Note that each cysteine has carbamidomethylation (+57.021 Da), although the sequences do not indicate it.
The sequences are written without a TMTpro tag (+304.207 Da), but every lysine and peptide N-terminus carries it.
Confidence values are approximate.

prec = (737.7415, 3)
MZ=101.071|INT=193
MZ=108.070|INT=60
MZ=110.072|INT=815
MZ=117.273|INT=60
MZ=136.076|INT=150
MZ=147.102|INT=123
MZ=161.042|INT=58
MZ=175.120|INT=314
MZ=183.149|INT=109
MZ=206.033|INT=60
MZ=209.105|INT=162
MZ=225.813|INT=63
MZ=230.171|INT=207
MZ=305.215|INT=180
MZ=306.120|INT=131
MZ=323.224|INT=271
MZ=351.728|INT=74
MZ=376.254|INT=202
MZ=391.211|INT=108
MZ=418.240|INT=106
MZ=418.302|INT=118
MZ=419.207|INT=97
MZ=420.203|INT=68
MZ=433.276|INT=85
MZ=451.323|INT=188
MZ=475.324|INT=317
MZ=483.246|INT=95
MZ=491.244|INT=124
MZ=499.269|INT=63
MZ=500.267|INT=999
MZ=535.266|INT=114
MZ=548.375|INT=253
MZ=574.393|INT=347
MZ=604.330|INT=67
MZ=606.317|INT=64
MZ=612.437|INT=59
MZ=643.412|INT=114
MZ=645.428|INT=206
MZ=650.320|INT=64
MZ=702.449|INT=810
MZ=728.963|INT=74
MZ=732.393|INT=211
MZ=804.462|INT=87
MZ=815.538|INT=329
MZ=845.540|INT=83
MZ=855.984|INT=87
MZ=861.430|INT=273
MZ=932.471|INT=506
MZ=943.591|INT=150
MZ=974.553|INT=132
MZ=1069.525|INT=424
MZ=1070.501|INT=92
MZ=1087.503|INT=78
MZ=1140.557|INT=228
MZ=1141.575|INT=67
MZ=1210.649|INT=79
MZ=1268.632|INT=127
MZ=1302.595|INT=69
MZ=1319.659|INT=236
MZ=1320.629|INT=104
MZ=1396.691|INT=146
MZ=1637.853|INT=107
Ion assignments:
- imm. Q, 101.07
- imm. H, 110.07
- y1, 175.12
- AH internal, 209.11
- whole tag, 305.22
- b1, 376.25
- y3, 420.20
- b2, 475.32
- y4, 491.24
- y9(2+), 535.27
- b3, 574.39
- y5, 604.33
- b4, 645.43
- b5, 702.45
- y6, 732.39
- b13(2+), 804.46
- b6, 815.54
- y7, 861.43
- y8, 932.47
- b7, 943.59
- y9, 1069.53
- y10, 1140.56
- y11, 1268.63
- y12, 1396.69
- y15, 1637.85
Peptide candidates:
* AVVAGIQQAHAEQLANMR, probability 99%
Modified residues: only the fixed ones
Molecular formula: C88[13C]7H160N28[15N]2O28S
Monoisotopic mass: 2210.1915 Da
Error: +5.1 ppm
Explained intensity: 57%
Bond coverage: 16 of 17
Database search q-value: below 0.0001
Order taken from the database: N16-M17

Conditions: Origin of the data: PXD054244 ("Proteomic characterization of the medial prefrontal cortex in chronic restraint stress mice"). The sample under study is from Mus musculus. Sample conditions: material: medial prefrontal cortex. Digested with trypsin. These spectra were measured on Orbitrap Fusion Lumos.